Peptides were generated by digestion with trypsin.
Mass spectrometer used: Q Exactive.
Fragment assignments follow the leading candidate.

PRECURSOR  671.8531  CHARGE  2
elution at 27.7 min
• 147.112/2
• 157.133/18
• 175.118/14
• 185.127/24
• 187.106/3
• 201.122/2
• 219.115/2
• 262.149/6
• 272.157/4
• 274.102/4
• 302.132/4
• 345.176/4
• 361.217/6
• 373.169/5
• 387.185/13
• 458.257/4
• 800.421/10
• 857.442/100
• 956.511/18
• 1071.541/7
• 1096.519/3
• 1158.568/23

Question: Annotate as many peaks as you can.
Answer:
157.133 → a2
175.118 → y1
185.127 → b2
187.106 → int. VS
262.149 → y2
272.157 → b3
274.102 → int. ASD
302.132 → int. SDV
361.217 → y3
373.169 → int. ASDV
387.185 → b4
800.421 → y7
857.442 → y8
956.511 → y9
1071.541 → y10
1158.568 → y11

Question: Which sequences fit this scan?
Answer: LASDVGEPNVVSR
Assignment confidence: confident, 99%
Close rivals: none